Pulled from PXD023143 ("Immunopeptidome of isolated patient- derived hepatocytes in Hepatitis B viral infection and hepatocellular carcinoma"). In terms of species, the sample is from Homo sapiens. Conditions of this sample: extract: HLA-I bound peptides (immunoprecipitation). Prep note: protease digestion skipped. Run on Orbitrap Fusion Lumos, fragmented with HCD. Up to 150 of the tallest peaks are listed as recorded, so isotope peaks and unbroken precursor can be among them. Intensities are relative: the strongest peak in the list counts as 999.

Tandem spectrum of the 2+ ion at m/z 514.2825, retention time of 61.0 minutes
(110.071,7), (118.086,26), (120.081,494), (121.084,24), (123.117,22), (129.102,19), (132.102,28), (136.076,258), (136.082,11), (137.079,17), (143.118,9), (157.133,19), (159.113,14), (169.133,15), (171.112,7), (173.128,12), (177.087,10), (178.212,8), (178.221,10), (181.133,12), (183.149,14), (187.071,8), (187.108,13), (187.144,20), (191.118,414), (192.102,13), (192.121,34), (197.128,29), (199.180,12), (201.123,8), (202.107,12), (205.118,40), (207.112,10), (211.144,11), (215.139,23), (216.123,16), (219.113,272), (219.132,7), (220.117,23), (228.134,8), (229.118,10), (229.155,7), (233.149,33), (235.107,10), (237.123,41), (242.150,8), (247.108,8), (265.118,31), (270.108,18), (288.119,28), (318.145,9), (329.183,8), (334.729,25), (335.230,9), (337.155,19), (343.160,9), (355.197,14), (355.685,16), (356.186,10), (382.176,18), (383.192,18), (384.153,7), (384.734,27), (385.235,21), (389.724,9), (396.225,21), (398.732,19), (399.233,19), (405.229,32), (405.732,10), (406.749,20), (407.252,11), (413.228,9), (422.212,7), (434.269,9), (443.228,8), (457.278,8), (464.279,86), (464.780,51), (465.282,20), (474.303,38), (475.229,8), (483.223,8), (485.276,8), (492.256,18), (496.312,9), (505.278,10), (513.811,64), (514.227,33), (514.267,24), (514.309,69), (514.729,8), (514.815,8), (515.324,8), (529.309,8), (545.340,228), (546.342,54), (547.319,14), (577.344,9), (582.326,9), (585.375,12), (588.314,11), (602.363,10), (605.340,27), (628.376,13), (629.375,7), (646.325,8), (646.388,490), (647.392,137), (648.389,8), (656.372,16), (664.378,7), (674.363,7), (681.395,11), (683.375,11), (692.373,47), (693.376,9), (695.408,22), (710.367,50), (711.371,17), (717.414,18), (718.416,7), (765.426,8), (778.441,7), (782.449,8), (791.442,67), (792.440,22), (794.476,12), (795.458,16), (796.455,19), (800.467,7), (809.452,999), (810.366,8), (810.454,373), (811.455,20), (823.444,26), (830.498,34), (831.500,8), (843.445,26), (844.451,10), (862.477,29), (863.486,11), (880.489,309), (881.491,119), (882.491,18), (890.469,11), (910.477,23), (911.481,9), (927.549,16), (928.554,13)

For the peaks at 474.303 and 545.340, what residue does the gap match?
Gap: 71.037 | Match: alanine (A) | Residue mass: 71.037

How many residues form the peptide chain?
The peptide has 9 residues.

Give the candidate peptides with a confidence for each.
FAYTARISV
Estimated confidence: 99%

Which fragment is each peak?
118.086 (y1+), 120.081 (immonium F), 121.084 (immonium F M+1), 136.076 (immonium Y), 137.079 (immonium Y M+1), 173.128 (internal IS-CO), 187.108 (y2-H2O+), 191.118 (a2+), 192.121 (a2+ M+1), 201.123 (internal IS), 205.118 (y2+), 207.112 (internal AY-CO), 219.113 (b2+), 220.117 (b2+ M+1), 235.107 (internal AY), 237.123 (internal YT-CO), 247.108 (internal YT-H2O), 265.118 (internal YT), 355.685 (b6++), 356.186 (b6++ M+1), 382.176 (b3+), 396.225 (y7-H2O++), 405.229 (y7++), 405.732 (y7++ M+1), 457.278 (y4-NH3+), 474.303 (y4+), 483.223 (b4+), 492.256 (internal YTAR), 505.278 (parent-H2O++), 545.340 (y5+), 546.342 (y5+ M+1), 628.376 (y6-H2O+), 629.375 (y6-H2O+ M+1), 646.388 (y6+), 647.392 (y6+ M+1), 648.389 (y6+ M+2), 710.367 (b6+), 711.371 (b6+ M+1), 791.442 (y7-H2O+), 792.440 (y7-H2O+ M+1), 809.452 (y7+), 810.454 (y7+ M+1), 811.455 (y7+ M+2), 823.444 (b7+), 862.477 (y8-H2O+), 863.486 (y8-H2O+ M+1), 880.489 (y8+), 881.491 (y8+ M+1), 882.491 (y8+ M+2), 910.477 (b8+), 911.481 (b8+ M+1)
Probably mixed in: VPLDKQITI, charge 2, m/z 513.81; its peaks: 132.102 (y1+), 197.128 (b2+), 233.149 (y2+), 681.395 (b6+), 717.414 (y6+), 794.476 (b7+), 830.498 (y7+), 927.549 (y8+)